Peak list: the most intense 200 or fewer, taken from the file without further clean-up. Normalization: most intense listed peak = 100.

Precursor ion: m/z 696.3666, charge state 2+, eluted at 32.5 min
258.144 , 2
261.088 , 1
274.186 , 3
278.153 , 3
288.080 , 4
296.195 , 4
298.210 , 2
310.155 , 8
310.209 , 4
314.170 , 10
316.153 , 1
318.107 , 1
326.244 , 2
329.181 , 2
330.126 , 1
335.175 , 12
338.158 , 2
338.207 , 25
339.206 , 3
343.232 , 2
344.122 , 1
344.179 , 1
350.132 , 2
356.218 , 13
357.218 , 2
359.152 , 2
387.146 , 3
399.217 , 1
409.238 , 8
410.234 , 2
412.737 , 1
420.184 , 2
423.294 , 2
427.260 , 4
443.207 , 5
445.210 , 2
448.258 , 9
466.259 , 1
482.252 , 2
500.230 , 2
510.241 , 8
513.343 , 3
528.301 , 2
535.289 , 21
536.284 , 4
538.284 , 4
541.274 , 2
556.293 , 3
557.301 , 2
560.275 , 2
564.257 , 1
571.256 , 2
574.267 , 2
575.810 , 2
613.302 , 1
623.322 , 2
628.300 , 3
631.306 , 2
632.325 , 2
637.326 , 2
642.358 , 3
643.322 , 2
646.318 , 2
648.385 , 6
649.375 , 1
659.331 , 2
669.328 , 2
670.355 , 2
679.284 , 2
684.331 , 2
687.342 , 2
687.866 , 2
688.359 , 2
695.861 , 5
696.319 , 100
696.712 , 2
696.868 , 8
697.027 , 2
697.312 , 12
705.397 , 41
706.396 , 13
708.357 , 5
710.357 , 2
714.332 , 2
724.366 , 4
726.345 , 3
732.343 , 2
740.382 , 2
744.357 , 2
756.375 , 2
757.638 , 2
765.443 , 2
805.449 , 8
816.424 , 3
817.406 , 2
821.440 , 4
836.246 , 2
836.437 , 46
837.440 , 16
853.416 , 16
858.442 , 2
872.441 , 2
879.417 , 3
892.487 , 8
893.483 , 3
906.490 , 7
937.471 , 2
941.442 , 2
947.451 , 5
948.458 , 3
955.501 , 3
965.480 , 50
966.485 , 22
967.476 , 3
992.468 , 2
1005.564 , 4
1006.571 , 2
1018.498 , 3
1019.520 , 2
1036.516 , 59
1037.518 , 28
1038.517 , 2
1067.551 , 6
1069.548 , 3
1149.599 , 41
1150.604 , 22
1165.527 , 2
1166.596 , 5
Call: EILAEMGLSLGMK, 99%
Molecular formula: C60H106N14O19S2
Precursor error: -1.0 ppm
Matched intensity: 54%
Cleavages seen: 10 of 12
Source protein: DNA-directed RNA polymerase subunit alpha (rpoA, Q1D748)
Residues: 311-323
Species: Myxococcus xanthus
Neutral mass: 1390.719 Da
Order not fixed by the main ion series: E1-I2, M12-K13
Peak annotations: 278.153 (y2), 335.175 (y3), 448.258 (y4), 535.289 (y5), 705.397 (y7), 836.437 (y8), 965.480 (y9), 1036.516 (y10), 1149.599 (y11), 356.218 (b3), 556.293 (b5), 687.342 (b6), 744.357 (b7), 1018.498 (y10-H2O), 338.207 (b3-H2O), 538.284 (b5-H2O), 669.328 (b6-H2O), 726.345 (b7-H2O), 528.301 (a5), 258.144 (internal-GLS), 261.088 (internal-EM), 298.210 (internal-ILA), 314.170 (internal-LAE), 445.210 (internal-LAEM), 557.301 (b5 13C), 706.396 (y7 13C), 837.440 (y8 13C), 966.485 (y9 13C), 1037.518 (y10 13C), 1038.517 (y10 13C2), 1150.604 (y11 13C)

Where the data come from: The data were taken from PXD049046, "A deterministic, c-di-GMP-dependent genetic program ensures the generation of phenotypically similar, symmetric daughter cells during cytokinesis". The sample originates from Myxococcus xanthus. The sample: material: cells; treatment: biotin 100 µM and cephalexin 35 µg/ml; time: 4 h; medium: 1% CTT liquid medium; extract: streptavidin enrichment of biotinylated proteins, on-bead tryptic digest. Proteolytic enzyme: trypsin. Fragment spectra were generated by HCD and measured on Orbitrap Exploris 480.